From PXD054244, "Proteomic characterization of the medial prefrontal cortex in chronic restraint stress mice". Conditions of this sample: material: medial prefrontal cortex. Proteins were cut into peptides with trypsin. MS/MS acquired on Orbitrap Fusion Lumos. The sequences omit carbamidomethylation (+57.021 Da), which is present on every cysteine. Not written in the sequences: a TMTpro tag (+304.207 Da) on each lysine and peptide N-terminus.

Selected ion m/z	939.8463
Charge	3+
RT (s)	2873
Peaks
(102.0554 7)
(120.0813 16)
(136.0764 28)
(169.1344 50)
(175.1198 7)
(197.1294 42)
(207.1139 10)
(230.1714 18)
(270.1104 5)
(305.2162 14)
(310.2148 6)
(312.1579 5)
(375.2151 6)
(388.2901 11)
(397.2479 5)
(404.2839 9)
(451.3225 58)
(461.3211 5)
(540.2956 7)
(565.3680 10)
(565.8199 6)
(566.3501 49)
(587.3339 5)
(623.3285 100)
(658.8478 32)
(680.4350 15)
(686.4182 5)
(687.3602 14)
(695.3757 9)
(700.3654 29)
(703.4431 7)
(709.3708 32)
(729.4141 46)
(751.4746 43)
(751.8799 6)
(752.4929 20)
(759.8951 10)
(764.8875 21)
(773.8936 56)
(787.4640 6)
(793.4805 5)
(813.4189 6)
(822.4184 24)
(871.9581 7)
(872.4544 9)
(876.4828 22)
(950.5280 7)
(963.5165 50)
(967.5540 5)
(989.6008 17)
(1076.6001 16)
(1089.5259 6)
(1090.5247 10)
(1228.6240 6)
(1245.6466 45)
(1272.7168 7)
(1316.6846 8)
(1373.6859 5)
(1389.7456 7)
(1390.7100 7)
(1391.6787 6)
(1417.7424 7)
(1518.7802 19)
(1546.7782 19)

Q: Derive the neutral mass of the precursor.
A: Mass (neutral) 2816.517 Da, computed as (m/z − 1.00728) × 3.

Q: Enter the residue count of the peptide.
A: Number of residues: 18.

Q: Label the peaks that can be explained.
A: 451.3225 y1, 963.5165 y5, 566.3501 y2, 729.4141 y3, 700.3654 b9-17^2, 136.0764 Y immonium, 876.4828 y4, 764.8875 b10-17^2, 120.0813 F immonium, 1076.6001 y6, 305.2162 intact tag, 950.5280 b5-17, 703.4431 b3, 1272.7168 y8, 102.0554 E immonium, 787.4640 b4-17, 310.2148 PVI internal, 565.8199 b6^2, 813.4189 b11-17^2, 397.2479 PVIS internal, 967.5540 b5, 686.4182 b3-17, 461.3211 b1

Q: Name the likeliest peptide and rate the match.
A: RLETYYNATEPVISFYDK
Confidence: 0.90
Another precursor seems to contribute: VYLAPDGTSAEYGSIPVDINK [z=3] - 565.3680 y2, 680.4350 b3, 751.4746 b4, 793.4805 y4, 989.6008 y6